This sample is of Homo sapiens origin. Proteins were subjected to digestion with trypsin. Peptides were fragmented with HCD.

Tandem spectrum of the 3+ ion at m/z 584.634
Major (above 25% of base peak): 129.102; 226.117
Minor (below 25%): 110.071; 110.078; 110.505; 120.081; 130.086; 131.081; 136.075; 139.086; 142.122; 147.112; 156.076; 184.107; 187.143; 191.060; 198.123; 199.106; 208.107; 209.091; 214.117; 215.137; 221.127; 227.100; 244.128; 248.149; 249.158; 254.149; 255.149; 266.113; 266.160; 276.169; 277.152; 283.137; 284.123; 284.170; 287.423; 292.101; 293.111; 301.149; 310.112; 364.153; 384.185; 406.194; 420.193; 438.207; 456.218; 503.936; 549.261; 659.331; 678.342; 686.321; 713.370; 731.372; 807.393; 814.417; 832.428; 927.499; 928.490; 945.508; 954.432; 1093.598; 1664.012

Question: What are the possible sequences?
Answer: DKGTLYELTFKGDHK 99%

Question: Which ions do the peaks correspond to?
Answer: imm. H at 110.071; imm. F at 120.081; y1-H2O at 129.102; y1-NH3 at 130.086; imm. Y at 136.075; y1 at 147.112; int TL-CO at 187.143; int TL at 215.137; b2-H2O at 226.117; b2-NH3 at 227.100; b2 at 244.128; int LY-CO at 249.158; y2-H2O at 266.160; int FK at 276.169; int LY at 277.152; b3-H2O at 283.137; b3-NH3 at 284.123; y2 at 284.170; int YE at 293.111; b3 at 301.149; int GDH at 310.112; b4-H2O at 384.185; int LYE at 406.194; y4-H2O at 438.207; y4 at 456.218; b6 at 678.342; y6-H2O at 713.370; y7-H2O at 814.417; y7 at 832.428; y8-H2O at 927.499; y8-NH3 at 928.490; y8 at 945.508

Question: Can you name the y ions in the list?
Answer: y1, y2, y4, y7 and y8.

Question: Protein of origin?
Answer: Chondroitin sulfate N-acetylgalactosaminyltransferase 1 (CSGALNACT1, Q8TDX6), residues 219 to 233.